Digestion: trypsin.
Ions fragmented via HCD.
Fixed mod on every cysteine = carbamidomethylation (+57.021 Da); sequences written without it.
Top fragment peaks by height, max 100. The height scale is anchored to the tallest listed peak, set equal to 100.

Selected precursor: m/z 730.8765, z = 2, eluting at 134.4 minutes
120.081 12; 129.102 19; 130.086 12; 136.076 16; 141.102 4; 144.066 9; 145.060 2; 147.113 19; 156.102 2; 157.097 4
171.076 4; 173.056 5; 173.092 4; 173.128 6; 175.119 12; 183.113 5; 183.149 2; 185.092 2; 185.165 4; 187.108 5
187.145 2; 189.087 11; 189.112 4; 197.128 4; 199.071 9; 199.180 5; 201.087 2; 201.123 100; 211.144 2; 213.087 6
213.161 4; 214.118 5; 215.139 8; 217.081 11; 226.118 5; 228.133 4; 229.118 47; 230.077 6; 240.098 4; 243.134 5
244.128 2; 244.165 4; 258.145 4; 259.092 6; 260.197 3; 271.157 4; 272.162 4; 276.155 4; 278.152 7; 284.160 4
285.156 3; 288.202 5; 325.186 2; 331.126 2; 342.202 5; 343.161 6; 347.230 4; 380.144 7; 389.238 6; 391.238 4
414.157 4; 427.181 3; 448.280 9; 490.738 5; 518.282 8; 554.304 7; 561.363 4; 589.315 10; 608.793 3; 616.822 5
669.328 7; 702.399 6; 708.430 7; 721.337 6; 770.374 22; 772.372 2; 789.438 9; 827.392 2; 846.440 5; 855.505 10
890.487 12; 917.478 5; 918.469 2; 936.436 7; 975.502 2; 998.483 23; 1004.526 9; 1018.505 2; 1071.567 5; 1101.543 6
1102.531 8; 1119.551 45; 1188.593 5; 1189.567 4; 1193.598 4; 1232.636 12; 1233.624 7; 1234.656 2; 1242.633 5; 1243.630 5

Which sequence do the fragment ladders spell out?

Taking the precursor at m/z 730.8765 with its charge of 2+, we get a neutral mass of 1459.738 Da.

y-ion series, C-terminus onward, starting at 19.018 (water plus a proton):
y1 147.113: +128.095 = K
y2 276.155: +129.042 = E
y3 389.238: +113.083 = L/I
y4 518.282: +129.044 = E
y5 589.315: +71.033 = A
y6 702.399: +113.084 = L/I
y7 789.438: +87.039 = S
y8 890.487: +101.049 = T
y9 1004.526: +114.039 = N
y10 1119.551: +115.025 = a gap consistent with D
y11 1232.636: +113.085 = L/I
Gap from the last y ion to MH+: 228.11 = a gap (could be D + L/I, or E + V, or M + P, in either order)

b series | from N-terminus | start H+ (1.007):
b2 229.118: +228.111 = a gap (could be D + L/I, or E + V, or M + P, in either order)
b3 342.202: +113.084 = L/I

Combined: [228.111]L[115.025]NTSLAELEK. These steps give only the mass of each gap. Any L could be I.

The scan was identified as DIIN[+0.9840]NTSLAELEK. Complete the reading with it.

228.111 = DI (calculated 228.111)
115.025 = N[+0.9840] (calculated 115.027)
Whole peptide: calculated 1459.741 Da, measured 1459.738.

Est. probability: 95%
Labelled peaks: 129.102: y1-H2O | 130.086: y1-NH3 | 147.113: y1 | 171.076: int TS-H2O | 173.092: int AE-CO | 189.087: int TS | 201.087: int AE | 201.123: a2 | 215.139: int EL-CO | 229.118: b2 | 230.077: int N[+0.9840]N | 243.134: int EL | 258.145: y2-H2O | 272.162: int SLA | 276.155: y2 | 331.126: int N[+0.9840]NT | 342.202: b3 | 343.161: int IN[+0.9840]N | 389.238: y3 | 518.282: y4 | 589.315: y5 | 616.822: y11(2+) | 702.399: y6 | 789.438: y7 | 890.487: y8 | 1004.526: y9 | 1101.543: y10-H2O | 1102.531: y10-NH3 | 1119.551: y10 | 1232.636: y11